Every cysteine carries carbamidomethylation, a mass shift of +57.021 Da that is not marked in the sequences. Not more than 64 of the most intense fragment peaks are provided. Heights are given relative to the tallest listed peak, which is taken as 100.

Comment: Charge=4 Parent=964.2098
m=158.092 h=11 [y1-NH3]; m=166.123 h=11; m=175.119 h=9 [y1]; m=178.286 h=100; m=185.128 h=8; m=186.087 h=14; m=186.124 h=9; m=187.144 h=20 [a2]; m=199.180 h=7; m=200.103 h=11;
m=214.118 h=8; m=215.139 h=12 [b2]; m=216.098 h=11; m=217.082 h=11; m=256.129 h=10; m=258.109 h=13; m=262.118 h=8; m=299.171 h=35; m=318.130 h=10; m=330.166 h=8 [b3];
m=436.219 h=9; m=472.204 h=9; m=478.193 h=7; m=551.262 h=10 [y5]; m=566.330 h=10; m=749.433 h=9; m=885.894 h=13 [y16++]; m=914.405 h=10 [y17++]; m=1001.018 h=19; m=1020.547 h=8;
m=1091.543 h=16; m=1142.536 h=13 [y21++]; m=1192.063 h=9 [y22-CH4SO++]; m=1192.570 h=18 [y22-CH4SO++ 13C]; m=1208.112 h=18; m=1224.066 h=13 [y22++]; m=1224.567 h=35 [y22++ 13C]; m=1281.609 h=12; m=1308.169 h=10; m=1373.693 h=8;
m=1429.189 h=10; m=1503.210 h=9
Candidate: ITDTSSVFNTDLLYTIELGHGLNVAECMAHSAM[Oxidation]AR
How sure: 50%
Could also be: ITDTSSVFNTDLLYTIELGHGLNVAECM[Oxidation]AHSAMAR [10%]; other [40%]
The site of the modification is ambiguous.
Precursor neutral mass: 3852.810 Da

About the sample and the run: The sample derives from Escherichia coli. Conditions of this sample: run type: fraction series; strain: K12; material: affinity pull-down eluate from cell lysate; genotype: SPA-tagged nusG; treatment: anti-FLAG pull-down, bait NusG; extract: sulfo-SDA crosslinked tryptic peptides, peptide size exclusion fraction; fraction: SEC fraction 06. Protein cleavage by trypsin. Acquisition instrument: Orbitrap Fusion Lumos.